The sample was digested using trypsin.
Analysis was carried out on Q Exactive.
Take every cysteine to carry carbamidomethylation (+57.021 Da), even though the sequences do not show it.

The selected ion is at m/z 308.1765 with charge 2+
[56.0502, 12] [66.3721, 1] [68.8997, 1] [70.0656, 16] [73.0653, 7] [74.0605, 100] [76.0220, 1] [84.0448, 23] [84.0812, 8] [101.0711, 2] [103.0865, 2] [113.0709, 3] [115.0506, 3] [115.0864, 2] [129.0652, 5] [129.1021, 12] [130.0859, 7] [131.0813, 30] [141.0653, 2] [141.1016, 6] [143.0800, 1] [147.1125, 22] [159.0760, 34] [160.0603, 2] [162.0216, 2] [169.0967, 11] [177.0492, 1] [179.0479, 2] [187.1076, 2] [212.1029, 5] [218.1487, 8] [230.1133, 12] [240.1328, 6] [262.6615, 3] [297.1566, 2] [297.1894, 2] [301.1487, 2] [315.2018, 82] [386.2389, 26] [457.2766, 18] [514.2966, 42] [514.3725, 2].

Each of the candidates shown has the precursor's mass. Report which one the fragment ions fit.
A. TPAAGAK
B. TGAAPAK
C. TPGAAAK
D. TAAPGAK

Option B. The matched b and y ions number 3 for A, 9 for B, 3 for C and 3 for D.

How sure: 0.99
Peaks accounted for: 147.11 = y1, 218.15 = y2, 315.20 = y3, 386.24 = y4, 457.28 = y5, 514.30 = y6, 159.08 = b2, 230.11 = b3, 301.15 = b4, 129.10 = y1-H2O, 130.09 = y1-NH3, 297.19 = y3-H2O, 141.07 = b2-H2O, 212.10 = b3-H2O, 74.06 = a1, 131.08 = a2, 101.07 = internal GA-CO, 115.09 = internal AA-CO, 129.07 = internal GA, 141.10 = internal AP-CO, 143.08 = internal AA, 169.10 = internal AP, 240.13 = internal AAP, 297.16 = internal GAAP, 70.07 = Imm-P, 84.08 = Imm-K-NH3